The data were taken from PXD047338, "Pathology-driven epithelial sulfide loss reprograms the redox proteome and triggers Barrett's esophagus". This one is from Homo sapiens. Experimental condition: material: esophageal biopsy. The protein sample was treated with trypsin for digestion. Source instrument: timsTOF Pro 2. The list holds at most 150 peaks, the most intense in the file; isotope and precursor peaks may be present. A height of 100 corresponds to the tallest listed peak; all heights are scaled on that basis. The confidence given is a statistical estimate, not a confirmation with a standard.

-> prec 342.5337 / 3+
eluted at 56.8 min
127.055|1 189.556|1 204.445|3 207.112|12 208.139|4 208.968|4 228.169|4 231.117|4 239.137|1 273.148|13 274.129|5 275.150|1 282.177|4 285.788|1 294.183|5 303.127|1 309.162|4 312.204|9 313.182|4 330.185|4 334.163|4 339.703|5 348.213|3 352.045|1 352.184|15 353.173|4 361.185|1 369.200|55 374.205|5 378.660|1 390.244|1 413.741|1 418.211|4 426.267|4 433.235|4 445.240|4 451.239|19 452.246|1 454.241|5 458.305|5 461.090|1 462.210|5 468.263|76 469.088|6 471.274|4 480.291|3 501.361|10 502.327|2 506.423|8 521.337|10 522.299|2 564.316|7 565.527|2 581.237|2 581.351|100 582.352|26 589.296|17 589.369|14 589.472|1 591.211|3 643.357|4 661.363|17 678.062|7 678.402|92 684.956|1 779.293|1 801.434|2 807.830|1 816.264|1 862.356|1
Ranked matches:
- YALPLVGHR (prob. 0.99)
Mods: none
Molecular formula: C48H76N14O11
Taxon: Homo sapiens
Measured neutral mass: 1024.579 Da
Stretches of unproven order: Y1-L3, G7-R9
Peak annotations: y3+ at 369.200, y4+ at 468.263, y5+ at 581.351, y6+ at 678.402, y6++ at 339.703, b4+ at 445.240, y4-NH3+ at 451.239, y5-NH3+ at 564.316, y6-NH3+ at 661.363, b3-H2O+ at 330.185, a2+ at 207.112, internal ALP at 282.177, y4-NH3+ 13C at 452.246, y5+ 13C at 582.352